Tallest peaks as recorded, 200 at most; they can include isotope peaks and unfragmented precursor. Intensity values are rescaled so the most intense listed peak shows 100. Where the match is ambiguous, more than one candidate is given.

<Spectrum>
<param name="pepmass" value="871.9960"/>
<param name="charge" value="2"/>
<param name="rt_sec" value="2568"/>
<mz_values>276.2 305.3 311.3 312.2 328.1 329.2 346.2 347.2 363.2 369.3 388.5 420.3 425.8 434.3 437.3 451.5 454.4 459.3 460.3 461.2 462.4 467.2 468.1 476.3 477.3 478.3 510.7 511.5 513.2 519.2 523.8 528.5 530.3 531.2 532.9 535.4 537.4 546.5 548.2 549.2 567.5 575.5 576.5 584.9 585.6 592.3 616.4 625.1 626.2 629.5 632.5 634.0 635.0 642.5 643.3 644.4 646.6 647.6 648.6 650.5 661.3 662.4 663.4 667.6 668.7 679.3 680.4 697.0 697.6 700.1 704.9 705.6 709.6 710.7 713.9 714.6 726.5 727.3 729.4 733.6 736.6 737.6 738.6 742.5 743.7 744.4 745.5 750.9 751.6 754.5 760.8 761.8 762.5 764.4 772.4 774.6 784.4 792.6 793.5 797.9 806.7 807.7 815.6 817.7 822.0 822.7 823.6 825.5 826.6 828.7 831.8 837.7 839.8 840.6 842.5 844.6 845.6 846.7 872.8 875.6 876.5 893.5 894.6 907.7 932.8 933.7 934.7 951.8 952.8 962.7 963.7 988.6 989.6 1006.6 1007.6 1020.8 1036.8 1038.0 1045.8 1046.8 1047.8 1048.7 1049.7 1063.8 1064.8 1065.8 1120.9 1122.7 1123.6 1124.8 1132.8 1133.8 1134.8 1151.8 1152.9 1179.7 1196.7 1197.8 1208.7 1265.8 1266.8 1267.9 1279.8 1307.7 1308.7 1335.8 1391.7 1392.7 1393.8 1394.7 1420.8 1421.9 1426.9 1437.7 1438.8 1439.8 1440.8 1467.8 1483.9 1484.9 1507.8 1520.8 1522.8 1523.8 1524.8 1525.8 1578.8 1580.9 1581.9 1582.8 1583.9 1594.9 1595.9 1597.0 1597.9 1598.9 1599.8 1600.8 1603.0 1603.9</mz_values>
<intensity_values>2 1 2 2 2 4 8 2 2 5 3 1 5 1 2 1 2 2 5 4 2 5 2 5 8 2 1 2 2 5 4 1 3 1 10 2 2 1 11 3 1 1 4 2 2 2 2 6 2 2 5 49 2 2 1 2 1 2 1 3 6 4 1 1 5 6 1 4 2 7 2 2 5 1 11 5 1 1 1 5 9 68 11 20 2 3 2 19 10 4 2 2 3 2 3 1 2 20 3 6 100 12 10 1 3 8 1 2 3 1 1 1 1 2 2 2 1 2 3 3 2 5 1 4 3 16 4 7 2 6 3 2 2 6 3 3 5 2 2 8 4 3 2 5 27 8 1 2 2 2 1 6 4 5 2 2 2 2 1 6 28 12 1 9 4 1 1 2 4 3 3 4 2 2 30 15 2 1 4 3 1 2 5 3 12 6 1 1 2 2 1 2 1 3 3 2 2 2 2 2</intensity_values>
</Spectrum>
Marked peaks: 477.3: y4; 679.3: y6; 792.6: y7; 893.5: y8; 1006.6: y9; 737.6: b1; 951.8: b3; 1064.8: b4; 1151.8: b5; 1266.8: b6; 634.0: b6 2+; 713.9: b7 2+; 1483.9: b8; 742.5: b8 2+; 806.7: b9 2+; 459.3: y4-H2O; 460.3: y4-NH3; 661.3: y6-H2O; 875.6: y8-H2O; 933.7: b3-H2O; 1046.8: b4-H2O; 1133.8: b5-H2O; 709.6: a1; 822.7: a2; 1036.8: a4; 478.3: y4 iso1; 680.4: y6 iso1; 738.6: b1 iso1; 793.5: y7 iso1; 876.5: y8-H2O iso1; 894.6: y8 iso1; 952.8: b3 iso1; 1007.6: y9 iso1; 1065.8: b4 iso1; 1152.9: b5 iso1; 1267.9: b6 iso1; 1484.9: b8 iso1
Likeliest peptide: (+304.21)-K(+304.21)ITISDC(+57.02)GQL
Estimated confidence: secure, 99%
Calculated monoisotopic mass: 1741.9858 Da | Precursor error: -4.8 ppm | Bonds covered: 9 of 9 | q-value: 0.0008 | Neutral mass: 1741.977 Da | Residues the ladder does not order: none

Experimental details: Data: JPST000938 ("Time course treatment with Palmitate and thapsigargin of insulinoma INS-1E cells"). The specimen is from Rattus rattus. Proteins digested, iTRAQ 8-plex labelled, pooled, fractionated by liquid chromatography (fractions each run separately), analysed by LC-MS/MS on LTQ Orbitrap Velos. Sample conditions: material: INS-1E insulinoma cells; strain: INS-1E. Digestion was done with trypsin. The instrument was LTQ Orbitrap Velos, and the fragmentation method was CID. MS2 resolution: low (0.5 m/z tolerance).